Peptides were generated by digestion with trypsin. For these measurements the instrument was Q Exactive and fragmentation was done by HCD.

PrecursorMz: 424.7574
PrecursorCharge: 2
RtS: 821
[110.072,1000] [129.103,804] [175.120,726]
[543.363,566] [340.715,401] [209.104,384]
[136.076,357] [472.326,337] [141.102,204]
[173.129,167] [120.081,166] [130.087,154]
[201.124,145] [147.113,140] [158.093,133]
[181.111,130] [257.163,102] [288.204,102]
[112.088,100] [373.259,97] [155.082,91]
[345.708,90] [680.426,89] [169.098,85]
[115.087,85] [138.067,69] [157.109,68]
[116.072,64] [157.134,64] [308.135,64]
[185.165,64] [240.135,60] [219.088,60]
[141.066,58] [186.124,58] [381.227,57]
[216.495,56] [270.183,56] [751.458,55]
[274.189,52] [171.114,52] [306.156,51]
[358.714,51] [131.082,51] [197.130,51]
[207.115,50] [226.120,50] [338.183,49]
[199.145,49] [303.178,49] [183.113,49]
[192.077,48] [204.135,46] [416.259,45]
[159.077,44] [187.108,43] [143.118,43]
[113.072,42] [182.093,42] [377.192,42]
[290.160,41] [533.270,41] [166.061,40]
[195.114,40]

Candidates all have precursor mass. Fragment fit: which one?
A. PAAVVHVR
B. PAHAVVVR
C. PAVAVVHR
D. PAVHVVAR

PAHAVVVR, candidate B. The b and y ions that match come to 7 for A, 11 for B, 5 for C and 5 for D.

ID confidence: 99%
Marked peaks: y1 at 175.120; y2 at 274.189; y3 at 373.259; y4 at 472.326; y5 at 543.363; y6 at 680.426; y6 2+ at 340.715; y7 at 751.458; b2 at 169.098; b3 at 306.156; b4 at 377.192; y1-H2O at 157.109; y1-NH3 at 158.093; y2-NH3 at 257.163; a2 at 141.102; int(AV-CO) at 143.118; int(AV) at 171.114; int(AH-CO) at 181.111; int(VV) at 199.145; int(AH) at 209.104; int(AVV) at 270.183; immonium H at 110.072; immonium R-NH3 at 112.088